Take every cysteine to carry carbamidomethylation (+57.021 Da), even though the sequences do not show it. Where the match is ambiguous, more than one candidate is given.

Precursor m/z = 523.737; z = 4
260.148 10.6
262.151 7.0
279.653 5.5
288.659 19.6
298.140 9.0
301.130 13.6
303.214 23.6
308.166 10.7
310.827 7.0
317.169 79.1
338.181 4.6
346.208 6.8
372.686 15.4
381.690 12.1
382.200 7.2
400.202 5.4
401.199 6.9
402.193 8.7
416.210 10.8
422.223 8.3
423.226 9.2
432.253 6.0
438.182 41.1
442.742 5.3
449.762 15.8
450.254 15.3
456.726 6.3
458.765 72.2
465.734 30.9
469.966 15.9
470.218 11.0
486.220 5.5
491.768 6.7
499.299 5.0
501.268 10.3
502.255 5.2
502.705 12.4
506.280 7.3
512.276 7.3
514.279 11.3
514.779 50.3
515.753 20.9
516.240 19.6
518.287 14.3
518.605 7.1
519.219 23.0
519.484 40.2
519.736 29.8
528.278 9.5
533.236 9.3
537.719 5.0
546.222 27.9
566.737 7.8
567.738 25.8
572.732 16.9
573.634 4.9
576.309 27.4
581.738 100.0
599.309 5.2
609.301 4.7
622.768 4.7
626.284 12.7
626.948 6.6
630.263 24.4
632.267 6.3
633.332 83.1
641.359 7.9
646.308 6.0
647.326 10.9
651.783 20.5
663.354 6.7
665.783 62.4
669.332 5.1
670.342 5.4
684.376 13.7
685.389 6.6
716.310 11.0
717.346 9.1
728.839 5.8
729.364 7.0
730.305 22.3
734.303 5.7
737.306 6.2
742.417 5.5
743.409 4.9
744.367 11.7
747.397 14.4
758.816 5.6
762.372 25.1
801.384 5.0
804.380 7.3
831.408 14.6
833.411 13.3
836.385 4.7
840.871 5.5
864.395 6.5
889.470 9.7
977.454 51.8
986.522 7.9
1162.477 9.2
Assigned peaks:
- y2, 303.214
- y3, 432.253
- y4(2+), 260.148
- y5, 576.309
- y5(2+), 288.659
- y6, 633.332
- y6(2+), 317.169
- y7, 762.372
- y7(2+), 381.690
- y8, 833.411
- y9(2+), 465.734
- y9(3+), 310.827
- y14(2+), 734.303
- y17(2+), 840.871
- y19(3+), 626.284
- y19(4+), 469.966
- b13, 1162.477
- y4-17, 502.255
- y5-18(2+), 279.653
- y6-18(2+), 308.166
- y7-18, 744.367
- y7-18(2+), 372.686
- y9-18(2+), 456.726
- precursor-17(4+), 519.484
- internal-PAE, 298.140
- y19(4+) isotope, 470.218
- precursor-17(4+) isotope, 519.736
Hits:
  SGAPVAAAPDESAPAEGGSEKR + a calcium ion in place of two protons (+37.947 Da) (site open) (0.90)
Species: Myxococcus xanthus

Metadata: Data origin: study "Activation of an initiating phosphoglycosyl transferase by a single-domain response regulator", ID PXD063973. This one is from Myxococcus xanthus DK 1622. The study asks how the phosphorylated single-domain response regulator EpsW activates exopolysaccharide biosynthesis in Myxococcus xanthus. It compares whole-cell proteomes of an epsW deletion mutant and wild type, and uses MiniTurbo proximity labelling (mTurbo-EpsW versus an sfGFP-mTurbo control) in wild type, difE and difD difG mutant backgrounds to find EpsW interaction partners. The digestion used trypsin. Measured on Orbitrap Exploris 480 (HCD).